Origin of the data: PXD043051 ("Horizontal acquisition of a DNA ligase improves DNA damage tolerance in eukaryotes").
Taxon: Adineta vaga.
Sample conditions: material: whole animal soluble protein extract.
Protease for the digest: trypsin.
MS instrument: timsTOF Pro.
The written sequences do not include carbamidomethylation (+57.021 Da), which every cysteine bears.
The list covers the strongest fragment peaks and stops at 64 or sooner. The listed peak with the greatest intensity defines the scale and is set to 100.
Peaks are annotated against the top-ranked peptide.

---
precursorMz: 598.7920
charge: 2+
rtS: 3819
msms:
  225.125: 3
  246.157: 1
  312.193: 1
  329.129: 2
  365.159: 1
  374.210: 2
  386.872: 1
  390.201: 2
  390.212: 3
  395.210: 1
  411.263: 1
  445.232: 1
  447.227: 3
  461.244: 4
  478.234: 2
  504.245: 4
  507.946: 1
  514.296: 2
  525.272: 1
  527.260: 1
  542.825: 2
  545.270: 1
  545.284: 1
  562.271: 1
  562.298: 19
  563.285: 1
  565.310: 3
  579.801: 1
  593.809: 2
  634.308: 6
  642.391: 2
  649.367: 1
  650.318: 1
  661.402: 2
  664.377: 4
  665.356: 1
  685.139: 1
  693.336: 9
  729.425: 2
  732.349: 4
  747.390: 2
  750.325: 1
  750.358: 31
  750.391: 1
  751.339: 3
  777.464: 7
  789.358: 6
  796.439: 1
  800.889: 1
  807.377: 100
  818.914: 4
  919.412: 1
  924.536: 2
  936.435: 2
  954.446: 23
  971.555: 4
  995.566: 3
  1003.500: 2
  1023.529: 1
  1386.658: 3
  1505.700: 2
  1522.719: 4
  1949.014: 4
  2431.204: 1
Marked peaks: 246.16 = y2 +AR, 374.21 = y3 +Q, 461.24 = y4 +S, 562.30 = y5 +T, 693.34 = y6 +M, 750.36 = y7 +G, 807.38 = y8 +G, 954.45 = y9 +F, 390.20 = b3 +[Acetyl]-SLF, 447.23 = b4 +G, 504.25 = b5 +G, 545.27 = y5-NH3, 732.35 = y7-H2O, 789.36 = y8-H2O, 936.44 = y9-H2O, 525.27 = y10-H2O^2, 225.13 = b2-H2O
Peptide: [Acetyl]-SLFGGMTSQAR
Estimated confidence: very strong
PTMs: acetylation on the N-terminus | Error: +3.2 ppm | Bonds covered: 8 of 10 | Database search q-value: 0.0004 | Residues whose order the peaks leave open: S1-L2, A10-R11